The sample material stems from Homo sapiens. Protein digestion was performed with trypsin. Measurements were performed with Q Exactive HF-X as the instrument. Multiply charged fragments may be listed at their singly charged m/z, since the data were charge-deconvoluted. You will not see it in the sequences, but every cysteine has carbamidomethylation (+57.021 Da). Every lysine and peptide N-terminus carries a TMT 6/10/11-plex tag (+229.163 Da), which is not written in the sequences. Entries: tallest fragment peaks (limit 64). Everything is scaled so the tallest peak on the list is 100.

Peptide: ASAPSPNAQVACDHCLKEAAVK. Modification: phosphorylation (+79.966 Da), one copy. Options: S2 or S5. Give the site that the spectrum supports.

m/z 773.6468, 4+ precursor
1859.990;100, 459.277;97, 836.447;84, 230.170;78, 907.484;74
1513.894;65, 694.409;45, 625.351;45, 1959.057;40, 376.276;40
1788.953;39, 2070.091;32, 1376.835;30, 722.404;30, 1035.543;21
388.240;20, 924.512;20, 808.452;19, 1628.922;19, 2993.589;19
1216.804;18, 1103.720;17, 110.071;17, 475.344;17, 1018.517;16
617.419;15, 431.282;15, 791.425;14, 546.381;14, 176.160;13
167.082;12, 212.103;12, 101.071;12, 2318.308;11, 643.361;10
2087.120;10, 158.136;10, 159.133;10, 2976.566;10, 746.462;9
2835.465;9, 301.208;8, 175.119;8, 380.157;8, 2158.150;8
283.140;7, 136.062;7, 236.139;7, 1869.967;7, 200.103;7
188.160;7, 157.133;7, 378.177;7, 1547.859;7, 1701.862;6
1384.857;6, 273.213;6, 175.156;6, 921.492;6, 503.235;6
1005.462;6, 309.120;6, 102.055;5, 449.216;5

Placement on S5 fits b2 at 388.240 and b3 at 459.277; placement on S2 does not. It is on S5, making the peptide ASAPS(ph)PNAQVACDHCLKEAAVK.

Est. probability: 99%
Peak annotations: Imm-Q = 101.071; Imm-E = 102.055; Imm-H = 110.071; internal AQ = 200.103; internal PN = 212.103; cleaved tag = 230.170; a1 = 273.213; internal PNA = 283.140; b1 = 301.208; y1 = 376.276; b2 = 388.240; a3 = 431.282; b3 = 459.277; y2 = 475.344; y3 = 546.381; y4 = 617.419; b5-H3PO4 = 625.351; b6-H3PO4 = 722.404; y5 = 746.462; b7-H3PO4 = 836.447; b8-H3PO4 = 907.484; y12-H2O(2+) = 921.492; b8 = 1005.462; b9-H3PO4 = 1035.543; y6 = 1103.720; y7 = 1216.804; y8 = 1376.835; y9 = 1513.894; y10 = 1628.922; y11 = 1788.953; y12 = 1859.990; y13 = 1959.057; y14-NH3 = 2070.091; y14 = 2087.120; y15 = 2158.150